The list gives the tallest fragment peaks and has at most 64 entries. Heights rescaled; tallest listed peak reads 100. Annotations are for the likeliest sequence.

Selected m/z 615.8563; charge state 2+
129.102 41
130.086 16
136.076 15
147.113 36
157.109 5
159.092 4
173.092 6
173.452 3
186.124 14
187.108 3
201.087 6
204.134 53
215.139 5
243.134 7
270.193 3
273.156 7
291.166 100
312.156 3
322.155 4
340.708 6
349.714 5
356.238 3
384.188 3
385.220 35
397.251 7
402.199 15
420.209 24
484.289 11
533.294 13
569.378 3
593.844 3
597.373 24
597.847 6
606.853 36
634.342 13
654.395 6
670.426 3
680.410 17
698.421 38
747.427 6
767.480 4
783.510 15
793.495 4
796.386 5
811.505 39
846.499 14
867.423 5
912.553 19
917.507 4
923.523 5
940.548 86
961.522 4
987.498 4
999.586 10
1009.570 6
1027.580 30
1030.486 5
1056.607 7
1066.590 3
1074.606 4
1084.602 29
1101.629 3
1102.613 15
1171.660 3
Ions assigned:
147.113	y1
204.134	y2
291.166	y3
420.209	y4
533.294	y5
634.342	y6
747.427	y7
846.499	y8
961.522	y9
1074.606	y10
270.193	b2
385.220	b3
484.289	b4
597.373	b5
698.421	b6
349.714	b6(2+)
811.505	b7
940.548	b8
1027.580	b9
1084.602	b10
129.102	y1-H2O
130.086	y1-NH3
186.124	y2-H2O
187.108	y2-NH3
273.156	y3-H2O
402.199	y4-H2O
680.410	b6-H2O
340.708	b6-H2O(2+)
793.495	b7-H2O
397.251	b7-H2O(2+)
923.523	b8-NH3
1009.570	b9-H2O
1066.590	b10-H2O
569.378	a5
670.426	a6
783.510	a7
912.553	a8
999.586	a9
1056.607	a10
606.853	parent-H2O(2+)
215.139	int LT
243.134	int LE
Potential peptides: {"RLDVLTLESGK": "99%"}
Formula: C53H95N15O18
Precursor mass error: +0.1 ppm
Share of listed intensity explained: 88%
Bond coverage: 10 of 10
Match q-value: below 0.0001
Source protein: Hydrogenase-4 component A, iron-sulfur cluster containing subunit (hyfA, A0AA86ANB0)
Residues: 39-49
Neutral mass: 1229.698 Da
Order not shown by the fragments: none

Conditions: Species in the dataset: Sulfurospirillum multivorans and Sulfurospirillum cavolei NBRC 109482. The sample: material: cells; extract: crude extract, short SDS gel cleanup. Proteolysis was carried out with trypsin. Spectra were acquired by HCD fragmentation; the instrument was Orbitrap Fusion.